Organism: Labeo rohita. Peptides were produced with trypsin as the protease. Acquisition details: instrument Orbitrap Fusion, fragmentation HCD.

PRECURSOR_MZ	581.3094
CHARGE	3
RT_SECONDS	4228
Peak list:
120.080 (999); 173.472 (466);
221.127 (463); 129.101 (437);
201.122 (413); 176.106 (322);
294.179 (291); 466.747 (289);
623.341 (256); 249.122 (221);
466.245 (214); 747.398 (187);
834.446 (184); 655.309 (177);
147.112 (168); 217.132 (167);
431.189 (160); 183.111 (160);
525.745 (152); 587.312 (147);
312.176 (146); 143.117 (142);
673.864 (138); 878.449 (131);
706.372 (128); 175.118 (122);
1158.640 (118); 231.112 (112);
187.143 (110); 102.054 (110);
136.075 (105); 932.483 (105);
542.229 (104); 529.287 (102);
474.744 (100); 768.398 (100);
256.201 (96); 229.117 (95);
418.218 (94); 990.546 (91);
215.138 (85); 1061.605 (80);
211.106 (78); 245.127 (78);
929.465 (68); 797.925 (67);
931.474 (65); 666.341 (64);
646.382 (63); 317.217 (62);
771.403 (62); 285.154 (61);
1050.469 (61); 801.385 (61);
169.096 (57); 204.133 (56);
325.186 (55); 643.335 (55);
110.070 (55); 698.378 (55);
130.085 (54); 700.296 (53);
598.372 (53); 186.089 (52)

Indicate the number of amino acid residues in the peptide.
The peptide has 16 residues.

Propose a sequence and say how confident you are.
FTFTSPAGVKPSLDFK
Confidence: 99%
Also possible: none

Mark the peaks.
  147.112 y1
  294.179 y2
  706.372 y6
  990.546 y9
  1158.640 y11
  623.341 y12++
  673.864 y13++
  747.398 y14++
  797.925 y15++
  249.122 b2
  129.101 y1-H2O
  130.085 y1-NH3
  231.112 b2-H2O
  221.127 a2
  325.186 internal PAGV
  120.080 imm. F